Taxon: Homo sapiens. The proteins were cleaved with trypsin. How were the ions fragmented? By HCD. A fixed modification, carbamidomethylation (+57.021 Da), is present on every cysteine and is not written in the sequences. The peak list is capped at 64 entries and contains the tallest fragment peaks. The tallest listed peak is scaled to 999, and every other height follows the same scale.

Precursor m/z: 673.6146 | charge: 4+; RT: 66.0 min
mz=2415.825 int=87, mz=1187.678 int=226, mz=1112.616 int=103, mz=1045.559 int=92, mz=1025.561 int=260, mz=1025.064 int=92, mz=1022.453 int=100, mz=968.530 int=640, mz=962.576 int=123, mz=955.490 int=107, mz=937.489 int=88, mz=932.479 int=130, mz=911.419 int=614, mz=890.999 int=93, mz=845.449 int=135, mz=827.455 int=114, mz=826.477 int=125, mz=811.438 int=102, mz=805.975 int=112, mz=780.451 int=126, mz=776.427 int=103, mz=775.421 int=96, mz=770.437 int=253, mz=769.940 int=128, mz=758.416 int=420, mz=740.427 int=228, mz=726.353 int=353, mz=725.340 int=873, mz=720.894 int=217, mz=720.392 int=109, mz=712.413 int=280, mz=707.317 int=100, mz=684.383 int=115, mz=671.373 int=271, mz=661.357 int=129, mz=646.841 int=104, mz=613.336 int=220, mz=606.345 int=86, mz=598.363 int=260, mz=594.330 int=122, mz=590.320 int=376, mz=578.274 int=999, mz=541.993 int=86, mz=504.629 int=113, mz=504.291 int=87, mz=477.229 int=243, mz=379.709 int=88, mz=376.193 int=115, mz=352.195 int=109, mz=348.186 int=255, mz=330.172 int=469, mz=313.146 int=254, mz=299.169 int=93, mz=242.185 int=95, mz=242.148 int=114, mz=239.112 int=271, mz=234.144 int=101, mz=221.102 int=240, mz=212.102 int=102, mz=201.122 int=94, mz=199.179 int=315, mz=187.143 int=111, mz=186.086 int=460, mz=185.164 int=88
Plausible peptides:
- ANIKWVKENKEVVLQWFTENSK picked at isotope +1 - highly likely, 90%
Modified residues: none
Chemical formula: C124H192N32O35
Calculated mass: 2689.4228 Da
Intensity explained: 43%
Source protein: Aminopeptidase N (ANPEP, P15144)
Location: 946-967
Organism: Homo sapiens
Ion assignments:
- 186.086: b2
- 234.144: y2
- 299.169: b3
- 330.172: y3-H2O
- 348.186: y3
- 477.229: y4
- 578.274: y5
- 606.345: b10^2+
- 613.336: b5
- 712.413: b6
- 720.392: b12^2+
- 720.894: b12^2+ isotope
- 725.340: y6
- 769.940: b13^2+
- 770.437: b13^2+ isotope
- 826.477: b14^2+
- 911.419: y7
- 1022.453: y8-NH3